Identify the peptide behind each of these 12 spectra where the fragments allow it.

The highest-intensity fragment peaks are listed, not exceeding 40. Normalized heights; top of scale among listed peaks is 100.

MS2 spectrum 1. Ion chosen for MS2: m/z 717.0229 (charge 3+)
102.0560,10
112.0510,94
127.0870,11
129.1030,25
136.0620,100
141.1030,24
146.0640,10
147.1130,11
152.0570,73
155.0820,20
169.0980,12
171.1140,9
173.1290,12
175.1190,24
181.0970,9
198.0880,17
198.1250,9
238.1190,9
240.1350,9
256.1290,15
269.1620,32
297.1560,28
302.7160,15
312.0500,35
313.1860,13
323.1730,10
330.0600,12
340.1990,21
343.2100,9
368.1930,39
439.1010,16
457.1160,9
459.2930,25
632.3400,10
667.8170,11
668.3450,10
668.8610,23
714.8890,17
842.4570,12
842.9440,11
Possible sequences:
1) AGS[+79.9663]VAPGTPTTADADGKLPSKK 90%
Modifications: phosphorylation on S3
Ion assignments: y1-H2O = 129.1030 | y1 = 147.1130 | b3-H3PO4 = 198.0880 | b4-H3PO4 = 297.1560 | b5-H3PO4 = 368.1930 | y4 = 459.2930 | y14++ = 714.8890 | y17++ = 842.4570

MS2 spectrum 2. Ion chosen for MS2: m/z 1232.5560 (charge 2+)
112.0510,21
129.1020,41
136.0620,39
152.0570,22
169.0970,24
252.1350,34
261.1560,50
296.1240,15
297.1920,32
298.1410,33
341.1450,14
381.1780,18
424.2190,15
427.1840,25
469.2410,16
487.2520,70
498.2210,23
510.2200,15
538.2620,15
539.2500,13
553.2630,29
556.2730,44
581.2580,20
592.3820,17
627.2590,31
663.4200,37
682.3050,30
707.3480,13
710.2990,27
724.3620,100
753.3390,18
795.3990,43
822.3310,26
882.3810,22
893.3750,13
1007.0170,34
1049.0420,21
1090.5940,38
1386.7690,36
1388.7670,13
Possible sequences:
1) TAT[+79.9663]PAEEAEPAKPVVAPAS[+79.9663]PENK 75%
2) T[+79.9663]ATPAEEAEPAKPVVAPAS[+79.9663]PENK 25%
Too few site-determining ions to place the modification firmly.
Ion assignments (top candidate): y1-H2O = 129.1020 | int PA = 169.0970 | y2 = 261.1560 | int PAK = 297.1920 | int PAE = 298.1410 | int PEN = 341.1450 | b5-H3PO4 = 424.2190 | int PAEE = 427.1840 | y4-H2O = 469.2410 | y4 = 487.2520 | int PAEEA = 498.2210 | b6-H3PO4 = 553.2630 | y5-H3PO4 = 556.2730 | int PAKPVV = 592.3820 | int PAEEAE = 627.2590 | b7-H3PO4 = 682.3050 | y7-H3PO4 = 724.3620 | b8-H3PO4 = 753.3390 | y8-H3PO4 = 795.3990 | y7 = 822.3310 | b9-H3PO4 = 882.3810 | y8 = 893.3750 | y20-H3PO4++ = 1007.0170 | y11-H3PO4 = 1090.5940 | y14-H3PO4 = 1386.7690

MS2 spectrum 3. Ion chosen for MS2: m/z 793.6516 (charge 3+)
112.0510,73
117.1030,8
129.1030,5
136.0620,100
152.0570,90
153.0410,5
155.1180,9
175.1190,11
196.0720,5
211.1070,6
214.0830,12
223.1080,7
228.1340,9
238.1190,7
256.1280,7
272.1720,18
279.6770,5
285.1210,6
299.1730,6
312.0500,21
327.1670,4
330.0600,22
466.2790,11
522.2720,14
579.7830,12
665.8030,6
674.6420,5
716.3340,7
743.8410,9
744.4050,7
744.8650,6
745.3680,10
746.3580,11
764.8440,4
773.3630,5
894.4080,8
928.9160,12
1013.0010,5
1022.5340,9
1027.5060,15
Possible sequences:
1) SGS[+79.9663]IS[+79.9663]GGQNTGDDNGNAEGGLRR 50%
2) S[+79.9663]GSIS[+79.9663]GGQNTGDDNGNAEGGLRR 40%
Too few site-determining ions to place the modification firmly.
Ion assignments (top candidate): y1 = 175.1190 | b3-H3PO4 = 214.0830 | y5++ = 279.6770 | b4-H3PO4 = 327.1670 | y10++ = 522.2720 | y11++ = 579.7830 | y13++ = 665.8030 | y14++ = 716.3340 | y15-NH3++ = 764.8440 | y15++ = 773.3630 | y18++ = 894.4080 | y19-H3PO4++ = 928.9160

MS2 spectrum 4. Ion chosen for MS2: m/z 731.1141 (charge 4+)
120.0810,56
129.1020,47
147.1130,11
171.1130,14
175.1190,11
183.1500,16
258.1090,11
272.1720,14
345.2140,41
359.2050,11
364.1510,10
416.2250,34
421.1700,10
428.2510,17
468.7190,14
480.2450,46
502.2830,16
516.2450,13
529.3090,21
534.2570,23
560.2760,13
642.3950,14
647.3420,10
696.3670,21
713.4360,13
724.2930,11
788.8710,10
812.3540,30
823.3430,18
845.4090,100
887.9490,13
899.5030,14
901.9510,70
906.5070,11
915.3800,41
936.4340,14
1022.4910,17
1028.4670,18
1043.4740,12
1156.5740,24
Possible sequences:
1) LGFTDIKPTTNRDDDLPPIAQST[+79.9663]PTK 85%
2) LGFTDIKPTTNRDDDLPPIAQS[+79.9663]TPTK 5%
Too few site-determining ions to place the modification firmly.
Modifications: phosphorylation on T23
Ion assignments (top candidate): imm(F) = 120.0810 | y1-H2O = 129.1020 | y1 = 147.1130 | b2 = 171.1130 | y3 = 345.2140 | int FTD = 364.1510 | int GFTD = 421.1700 | y4-H3PO4 = 428.2510 | b5-H2O = 516.2450 | b5 = 534.2570 | y10++ = 560.2760 | b6 = 647.3420 | y6-NH3 = 724.2930 | y7 = 812.3540 | b15++ = 845.4090 | b16++ = 901.9510 | y9 = 1022.4910

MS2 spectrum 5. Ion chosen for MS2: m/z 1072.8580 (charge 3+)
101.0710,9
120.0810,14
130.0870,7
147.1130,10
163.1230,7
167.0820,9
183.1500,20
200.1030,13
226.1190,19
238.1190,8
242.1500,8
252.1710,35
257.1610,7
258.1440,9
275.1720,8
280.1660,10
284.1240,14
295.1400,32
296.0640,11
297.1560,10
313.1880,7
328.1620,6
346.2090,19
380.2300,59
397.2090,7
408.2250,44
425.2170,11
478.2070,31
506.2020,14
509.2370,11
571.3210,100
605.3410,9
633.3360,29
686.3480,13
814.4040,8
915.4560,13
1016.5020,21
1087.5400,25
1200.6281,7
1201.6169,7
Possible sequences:
1) GAS[+79.9663]PIPGAPADLSAGSFLQAQLATTQDPQAQK 90%
Modifications: phosphorylation on S3
Ion assignments: a2 = 101.0710 | imm(F) = 120.0810 | y1-NH3 = 130.0870 | y1 = 147.1130 | int QA = 200.1030 | int PQ = 226.1190 | int LQ = 242.1500 | y2-H2O = 257.1610 | y2-NH3 = 258.1440 | y2 = 275.1720 | int PAD = 284.1240 | b4-H3PO4 = 295.1400 | b3 = 296.0640 | int PQA = 297.1560 | int LQA = 313.1880 | int QAQ = 328.1620 | y3 = 346.2090 | int PADL = 397.2090 | b5-H3PO4 = 408.2250 | int PQAQ = 425.2170 | a5 = 478.2070 | b5 = 506.2020 | int PGAPAD = 509.2370 | y5 = 571.3210 | b8-H3PO4 = 633.3360 | y6 = 686.3480 | y7 = 814.4040 | y8 = 915.4560 | y9 = 1016.5020 | y10 = 1087.5400 | y11 = 1200.6281

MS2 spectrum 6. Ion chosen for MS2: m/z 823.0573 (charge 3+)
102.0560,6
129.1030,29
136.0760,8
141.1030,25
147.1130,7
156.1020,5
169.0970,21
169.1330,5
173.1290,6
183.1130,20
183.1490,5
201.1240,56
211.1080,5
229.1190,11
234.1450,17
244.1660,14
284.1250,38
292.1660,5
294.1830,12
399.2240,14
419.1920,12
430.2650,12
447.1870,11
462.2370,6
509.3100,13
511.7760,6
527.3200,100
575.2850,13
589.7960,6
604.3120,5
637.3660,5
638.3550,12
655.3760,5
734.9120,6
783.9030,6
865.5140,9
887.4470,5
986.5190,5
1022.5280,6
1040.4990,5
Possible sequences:
1) EVPADYKPPTAVS[+79.9663]S[+79.9663]PIQPPVSK 60%
2) EVPADYKPPT[+79.9663]AVSS[+79.9663]PIQPPVSK 20%
3) EVPADYKPPT[+79.9663]AVS[+79.9663]SPIQPPVSK 10%
Too few site-determining ions to place the modification firmly.
Ion assignments (top candidate): a1 = 102.0560 | y1-H2O = 129.1030 | imm(Y) = 136.0760 | int PA-CO = 141.1030 | y1 = 147.1130 | int PA = 169.0970 | a2 = 201.1240 | b2-H2O = 211.1080 | b2 = 229.1190 | y2 = 234.1450 | int PAD = 284.1250 | int YK = 292.1660 | int PPV = 294.1830 | y4 = 430.2650 | int PADY = 447.1870 | y5-H2O = 509.3100 | y5 = 527.3200 | int PADYK = 575.2850 | y6-H2O = 637.3660 | y6-NH3 = 638.3550 | y6 = 655.3760 | y15-H3PO4++ = 783.9030 | y8 = 865.5140

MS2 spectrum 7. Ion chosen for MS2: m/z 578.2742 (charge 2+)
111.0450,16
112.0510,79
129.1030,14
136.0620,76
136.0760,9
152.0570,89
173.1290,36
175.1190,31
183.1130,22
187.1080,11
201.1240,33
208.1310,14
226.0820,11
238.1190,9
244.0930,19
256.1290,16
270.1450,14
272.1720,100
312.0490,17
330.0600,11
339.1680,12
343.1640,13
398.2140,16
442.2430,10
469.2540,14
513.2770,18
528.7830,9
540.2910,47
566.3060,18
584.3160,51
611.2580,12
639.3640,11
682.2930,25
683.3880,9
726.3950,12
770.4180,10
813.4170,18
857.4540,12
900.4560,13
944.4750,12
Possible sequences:
1) ISSSVAATS[+79.9663]PR 95%
Modifications: phosphorylation on S9
Ion assignments: a2 = 173.1290 | y1 = 175.1190 | b2-H2O = 183.1130 | int SV = 187.1080 | b2 = 201.1240 | b3-H2O = 270.1450 | y2 = 272.1720 | y4-H3PO4 = 442.2430 | y5-H3PO4 = 513.2770 | y6-H3PO4 = 584.3160 | y5 = 611.2580 | y6 = 682.2930 | y7-H3PO4 = 683.3880 | y8-H3PO4 = 770.4180 | y9-H3PO4 = 857.4540 | y10-H3PO4 = 944.4750

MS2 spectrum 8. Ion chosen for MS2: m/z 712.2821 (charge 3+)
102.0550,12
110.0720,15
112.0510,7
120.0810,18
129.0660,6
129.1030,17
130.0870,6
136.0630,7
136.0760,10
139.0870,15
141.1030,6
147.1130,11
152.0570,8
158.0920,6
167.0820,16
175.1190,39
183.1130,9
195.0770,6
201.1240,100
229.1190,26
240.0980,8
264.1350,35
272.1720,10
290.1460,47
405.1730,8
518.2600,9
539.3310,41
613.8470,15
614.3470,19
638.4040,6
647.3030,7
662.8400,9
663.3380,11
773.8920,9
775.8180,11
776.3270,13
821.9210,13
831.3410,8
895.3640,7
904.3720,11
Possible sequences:
1) DLEQGFRDDS[+79.9663]DEEIDDR as its M+1 isotope 90%
Modifications: phosphorylation on S10
Ion assignments: imm(E) = 102.0550 | imm(F) = 120.0810 | y1-NH3 = 158.0920 | y1 = 175.1190 | a2 = 201.1240 | b2 = 229.1190 | y2 = 290.1460 | y3 = 405.1730 | y4 = 518.2600 | y5 = 647.3030 | y13-H3PO4++ = 775.8180 | y15-H3PO4++ = 904.3720

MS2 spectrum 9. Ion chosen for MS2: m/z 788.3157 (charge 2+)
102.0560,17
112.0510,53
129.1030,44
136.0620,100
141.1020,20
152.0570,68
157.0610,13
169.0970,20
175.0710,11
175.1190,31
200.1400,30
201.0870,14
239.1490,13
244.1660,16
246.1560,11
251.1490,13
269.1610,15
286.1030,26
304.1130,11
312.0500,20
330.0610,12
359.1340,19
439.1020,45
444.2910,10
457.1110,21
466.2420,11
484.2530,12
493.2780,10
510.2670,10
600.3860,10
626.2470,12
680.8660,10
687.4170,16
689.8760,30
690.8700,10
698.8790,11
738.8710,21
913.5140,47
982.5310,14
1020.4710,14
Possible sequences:
1) SSEAEMSEVGGTS[+79.9663]PK 70%
2) SSEAEMS[+79.9663]EVGGTSPK 10%
3) SSEAEMSEVGGT[+79.9663]SPK 10%
Too few site-determining ions to place the modification firmly.
Ion assignments (top candidate): imm(E) = 102.0560 | y1-H2O = 129.1030 | b2-H2O = 157.0610 | b2 = 175.0710 | y2 = 244.1660 | b3-H2O = 286.1030 | b3 = 304.1130 | y6 = 626.2470

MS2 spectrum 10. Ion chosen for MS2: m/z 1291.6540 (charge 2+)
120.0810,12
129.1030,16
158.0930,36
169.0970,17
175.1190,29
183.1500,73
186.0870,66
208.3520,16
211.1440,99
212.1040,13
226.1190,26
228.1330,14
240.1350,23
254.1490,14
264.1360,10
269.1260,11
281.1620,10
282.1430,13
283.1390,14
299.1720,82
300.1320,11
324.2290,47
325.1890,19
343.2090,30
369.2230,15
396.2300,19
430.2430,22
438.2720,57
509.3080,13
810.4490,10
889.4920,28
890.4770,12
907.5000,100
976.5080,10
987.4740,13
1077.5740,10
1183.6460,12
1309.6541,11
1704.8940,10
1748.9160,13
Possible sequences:
1) NAIPIINPATGITMTS[+79.9663]PPPSVSPAR 95%
Modifications: phosphorylation on S16
Ion assignments: a2 = 158.0930 | int PA = 169.0970 | y1 = 175.1190 | int IP-CO = 183.1500 | b2 = 186.0870 | int IP = 211.1440 | int NP = 212.1040 | int IN = 228.1330 | b3-H2O = 281.1620 | b3-NH3 = 282.1430 | int NPA = 283.1390 | b3 = 299.1720 | int IPI = 324.2290 | int INP = 325.1890 | y3 = 343.2090 | y4 = 430.2430 | int PIIN = 438.2720 | b5 = 509.3080 | y8 = 810.4490 | y9-H2O = 889.4920 | y9-NH3 = 890.4770 | y9 = 907.5000 | y11-H3PO4 = 1077.5740 | y13-H3PO4 = 1309.6541 | y18-H3PO4 = 1748.9160

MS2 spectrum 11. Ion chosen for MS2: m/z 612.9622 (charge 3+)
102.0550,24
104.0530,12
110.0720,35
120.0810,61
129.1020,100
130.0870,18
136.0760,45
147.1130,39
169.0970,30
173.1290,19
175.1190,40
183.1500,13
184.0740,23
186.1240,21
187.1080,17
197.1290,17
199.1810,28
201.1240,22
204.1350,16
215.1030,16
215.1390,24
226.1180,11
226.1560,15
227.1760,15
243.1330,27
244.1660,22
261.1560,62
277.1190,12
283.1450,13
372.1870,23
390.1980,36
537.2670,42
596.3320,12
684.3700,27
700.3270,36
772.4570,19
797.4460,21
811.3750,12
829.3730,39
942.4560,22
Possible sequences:
1) GKSQTS[+79.9663]LLIEYFEGGK 50%
2) GKS[+79.9663]QTSLLIEYFEGGK 30%
3) GKSQT[+79.9663]SLLIEYFEGGK 20%
Too few site-determining ions to place the modification firmly.
Ion assignments (top candidate): imm(E) = 102.0550 | imm(F) = 120.0810 | y1-H2O = 129.1020 | y1-NH3 = 130.0870 | imm(Y) = 136.0760 | y1 = 147.1130 | b2-NH3 = 169.0970 | b2 = 186.1240 | y2-NH3 = 187.1080 | int LL-CO = 199.1810 | y2 = 204.1350 | int IE-CO = 215.1390 | int LL = 227.1760 | int IE = 243.1330 | y3 = 261.1560 | int FE = 277.1190 | y4-H2O = 372.1870 | y4 = 390.1980 | y5 = 537.2670 | b7-H3PO4 = 684.3700 | y6 = 700.3270 | b8-H3PO4 = 797.4460 | y7 = 829.3730 | y8 = 942.4560

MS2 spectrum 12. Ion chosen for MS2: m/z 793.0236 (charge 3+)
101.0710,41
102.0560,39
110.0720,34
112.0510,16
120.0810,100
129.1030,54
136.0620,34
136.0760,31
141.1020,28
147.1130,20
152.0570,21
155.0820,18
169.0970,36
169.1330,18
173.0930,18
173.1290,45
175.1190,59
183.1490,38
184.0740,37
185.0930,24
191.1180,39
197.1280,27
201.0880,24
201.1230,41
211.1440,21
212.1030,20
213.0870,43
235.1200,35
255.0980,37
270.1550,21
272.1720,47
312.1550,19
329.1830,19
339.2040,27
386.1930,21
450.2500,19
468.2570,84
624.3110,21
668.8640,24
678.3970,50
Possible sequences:
1) AFPDVSSDEGEIAEAT[+79.9663]PLPHSK 50%
2) AFPDVS[+79.9663]SDEGEIAEATPLPHSK 5%
3) something else 45%
Too few site-determining ions to place the modification firmly.
Ion assignments (top candidate): imm(E) = 102.0560 | imm(H) = 110.0720 | imm(F) = 120.0810 | y1-H2O = 129.1030 | y1 = 147.1130 | a2 = 191.1180 | int PDV = 312.1550 | y4-H2O = 450.2500 | y4 = 468.2570 | y6 = 678.3970

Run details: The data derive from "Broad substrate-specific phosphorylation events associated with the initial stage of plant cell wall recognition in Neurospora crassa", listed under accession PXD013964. Organism(s): Neurospora crassa. Digestion was done with trypsin. Run on Q Exactive.